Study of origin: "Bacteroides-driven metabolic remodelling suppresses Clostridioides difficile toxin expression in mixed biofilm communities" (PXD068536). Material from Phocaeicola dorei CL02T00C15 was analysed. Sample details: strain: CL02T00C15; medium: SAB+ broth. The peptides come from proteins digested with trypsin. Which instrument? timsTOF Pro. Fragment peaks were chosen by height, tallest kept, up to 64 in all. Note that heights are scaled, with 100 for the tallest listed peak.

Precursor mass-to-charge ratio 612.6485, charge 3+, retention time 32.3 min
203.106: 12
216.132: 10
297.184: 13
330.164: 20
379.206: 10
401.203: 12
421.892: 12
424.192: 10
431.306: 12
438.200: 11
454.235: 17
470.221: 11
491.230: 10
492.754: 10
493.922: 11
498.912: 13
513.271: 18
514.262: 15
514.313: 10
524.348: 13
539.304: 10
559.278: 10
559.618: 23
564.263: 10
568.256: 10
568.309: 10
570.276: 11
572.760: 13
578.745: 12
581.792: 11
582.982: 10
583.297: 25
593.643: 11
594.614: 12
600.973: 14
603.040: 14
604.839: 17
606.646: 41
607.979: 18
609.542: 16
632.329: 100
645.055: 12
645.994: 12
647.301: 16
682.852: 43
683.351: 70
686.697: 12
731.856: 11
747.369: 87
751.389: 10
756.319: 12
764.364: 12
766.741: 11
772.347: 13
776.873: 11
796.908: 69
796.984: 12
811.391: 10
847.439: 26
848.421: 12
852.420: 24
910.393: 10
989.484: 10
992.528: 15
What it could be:
  AATVETPAQRPGEYFAK (0.90)
Elemental formula: C82H126N22O26 | Error: +1.3 ppm | Measured neutral mass: 1834.924 Da | Order not fixed by the main ion series: P7-R10, P11-K17
Peak assignments: 811.391 is y7, 632.329 is y11^2, 682.852 is y12^2, 747.369 is y13^2, 796.908 is y14^2, 847.439 is y15^2, 513.271 is b10^2, 454.235 is b5-H2O, 852.420 is b9-NH3, 581.792 is b12-NH3^2, 216.132 is a3, 606.646 is p-H2O^3, 330.164 is int TVE, 401.203 is int ATVE, 683.351 is y12^2 isotope